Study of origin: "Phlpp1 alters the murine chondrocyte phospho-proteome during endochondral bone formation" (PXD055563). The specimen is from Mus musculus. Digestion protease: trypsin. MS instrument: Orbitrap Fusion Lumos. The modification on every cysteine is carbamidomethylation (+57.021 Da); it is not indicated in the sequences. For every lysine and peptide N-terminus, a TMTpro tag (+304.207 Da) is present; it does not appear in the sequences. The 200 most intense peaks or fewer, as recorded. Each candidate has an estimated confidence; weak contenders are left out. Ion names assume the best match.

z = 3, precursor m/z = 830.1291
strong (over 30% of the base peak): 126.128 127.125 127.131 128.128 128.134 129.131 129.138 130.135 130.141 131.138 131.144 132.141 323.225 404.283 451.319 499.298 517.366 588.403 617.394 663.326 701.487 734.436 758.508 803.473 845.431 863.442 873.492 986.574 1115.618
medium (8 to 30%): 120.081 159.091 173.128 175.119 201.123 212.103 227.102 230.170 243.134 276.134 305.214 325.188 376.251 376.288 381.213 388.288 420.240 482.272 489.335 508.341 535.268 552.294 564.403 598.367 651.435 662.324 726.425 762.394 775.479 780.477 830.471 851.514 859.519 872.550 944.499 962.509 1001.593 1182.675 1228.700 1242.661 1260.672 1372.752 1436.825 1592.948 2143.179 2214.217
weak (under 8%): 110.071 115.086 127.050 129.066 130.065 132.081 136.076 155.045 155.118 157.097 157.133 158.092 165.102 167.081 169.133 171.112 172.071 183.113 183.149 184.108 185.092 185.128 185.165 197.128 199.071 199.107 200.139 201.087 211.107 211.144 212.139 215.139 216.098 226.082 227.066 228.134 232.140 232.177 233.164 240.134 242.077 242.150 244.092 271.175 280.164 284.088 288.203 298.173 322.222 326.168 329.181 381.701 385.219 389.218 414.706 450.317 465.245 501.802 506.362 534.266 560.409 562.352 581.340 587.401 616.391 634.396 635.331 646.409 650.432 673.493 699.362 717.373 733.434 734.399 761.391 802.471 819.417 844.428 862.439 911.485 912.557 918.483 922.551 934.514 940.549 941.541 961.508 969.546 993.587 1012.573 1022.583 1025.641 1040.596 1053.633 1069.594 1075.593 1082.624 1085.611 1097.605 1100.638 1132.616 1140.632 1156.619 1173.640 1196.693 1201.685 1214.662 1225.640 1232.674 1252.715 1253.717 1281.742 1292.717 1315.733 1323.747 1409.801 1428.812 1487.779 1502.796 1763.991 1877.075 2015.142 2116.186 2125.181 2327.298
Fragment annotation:
ion	m/z
y1	175.119
y2	288.203
y4	499.298
y5	598.367
y6	726.425
y7	873.492
y8	986.574
y9	1115.618
y10	1228.700
y11	1315.733
y12	1372.752
y13	1487.779
b1	404.283
b2	517.366
b3	588.403
b4	701.487
b5	758.508
b6	872.550
b7	1001.593
b9	1173.640
b10	1260.672
b12	1502.796
y1-NH3	158.092
y2-NH3	271.175
y3-NH3	385.219
y4-NH3	482.272
y5-NH3	581.340
y8-NH3	969.546
y9-H2O	1097.605
b9-NH3	1156.619
b10-H2O	1242.661
a1	376.288
a3	560.409
a4	673.493
a10	1232.674
internal LA-CO	157.133
internal VP-CO	169.133
internal LG	171.112
internal GN	172.071
internal SI-CO	173.128
internal SI-H2O	183.113
internal PN-CO	184.108
internal LA	185.128
internal VP	197.128
internal QV-CO	200.139
internal SI	201.123
internal PN	212.103
internal IE-CO	215.139
internal NE-CO	216.098
internal NE-H2O	226.082
internal QV	228.134
internal ALG	242.150
internal IE	243.134
internal NE	244.092
internal FQ	276.134
internal QVP	325.188
internal IFQ	389.218
immonium F	120.081
tag ion	305.214
reporter ion	126.128
reporter ion	127.125
reporter ion	127.131
reporter ion	128.128
reporter ion	128.134
reporter ion	129.131
reporter ion	129.138
reporter ion	130.135
reporter ion	130.141
reporter ion	131.138
reporter ion	131.144
reporter ion	132.141
Match: VLALGNEDGSIEIFQVPNLR
Posterior probability: 99%
PTMs: only the fixed ones
Error: -0.1 ppm
Protein: Gem-associated protein 5 (Gemin5, Q8BX17)
Precursor neutral mass: 2487.365 Da